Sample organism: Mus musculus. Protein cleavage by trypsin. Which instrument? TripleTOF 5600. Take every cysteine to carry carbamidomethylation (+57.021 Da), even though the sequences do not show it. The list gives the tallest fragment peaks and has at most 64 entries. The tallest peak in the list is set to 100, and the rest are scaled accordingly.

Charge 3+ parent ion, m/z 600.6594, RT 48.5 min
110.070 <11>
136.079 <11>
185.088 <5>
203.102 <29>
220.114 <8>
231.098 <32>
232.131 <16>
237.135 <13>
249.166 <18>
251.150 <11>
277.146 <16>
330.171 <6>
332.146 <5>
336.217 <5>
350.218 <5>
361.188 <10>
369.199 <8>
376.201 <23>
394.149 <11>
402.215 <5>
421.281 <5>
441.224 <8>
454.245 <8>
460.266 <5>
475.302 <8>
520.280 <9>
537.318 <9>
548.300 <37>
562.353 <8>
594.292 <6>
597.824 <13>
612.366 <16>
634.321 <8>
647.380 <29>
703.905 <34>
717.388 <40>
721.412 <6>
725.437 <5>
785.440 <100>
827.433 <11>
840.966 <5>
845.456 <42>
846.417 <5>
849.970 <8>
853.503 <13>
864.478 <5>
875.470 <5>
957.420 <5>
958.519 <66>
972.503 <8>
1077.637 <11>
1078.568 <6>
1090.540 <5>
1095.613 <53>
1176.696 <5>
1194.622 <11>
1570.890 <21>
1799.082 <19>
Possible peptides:
1) TEYLVVHLQGSLVEGR (confident, 99%)
Intensity explained: 55%
Source protein: Aminopeptidase N (Anpep, P97449)
Position in protein: 159-174
Measured neutral mass: 1798.956 Da
Assignments:
110.070 <11> (H immonium)
136.079 <11> (n/a)
185.088 <5> (n/a)
203.102 <29> (a2)
220.114 <8> (n/a)
231.098 <32> (b2)
232.131 <16> (n/a)
237.135 <13> (internal-VH)
249.166 <18> (n/a)
251.150 <11> (internal-HL)
277.146 <16> (n/a)
330.171 <6> (n/a)
332.146 <5> (n/a)
336.217 <5> (n/a)
350.218 <5> (internal-VHL)
361.188 <10> (y3)
369.199 <8> (n/a)
376.201 <23> (n/a)
394.149 <11> (n/a)
402.215 <5> (n/a)
421.281 <5> (n/a)
441.224 <8> (n/a)
454.245 <8> (n/a)
460.266 <5> (n/a)
475.302 <8> (n/a)
520.280 <9> (n/a)
537.318 <9> (n/a)
548.300 <37> (y10++)
562.353 <8> (n/a)
594.292 <6> (n/a)
597.824 <13> (y11++)
612.366 <16> (n/a)
634.321 <8> (n/a)
647.380 <29> (y12++)
703.905 <34> (y13++)
717.388 <40> (y7)
721.412 <6> (n/a)
725.437 <5> (n/a)
785.440 <100> (y14++)
827.433 <11> (y8-H2O)
840.966 <5> (y15-H2O++)
845.456 <42> (y8)
846.417 <5> (n/a)
849.970 <8> (y15++)
853.503 <13> (n/a)
864.478 <5> (n/a)
875.470 <5> (n/a)
957.420 <5> (n/a)
958.519 <66> (y9)
972.503 <8> (n/a)
1077.637 <11> (n/a)
1078.568 <6> (y10-NH3)
1090.540 <5> (n/a)
1095.613 <53> (n/a)
1176.696 <5> (n/a)
1194.622 <11> (n/a)
1570.890 <21> (n/a)
1799.082 <19> (n/a)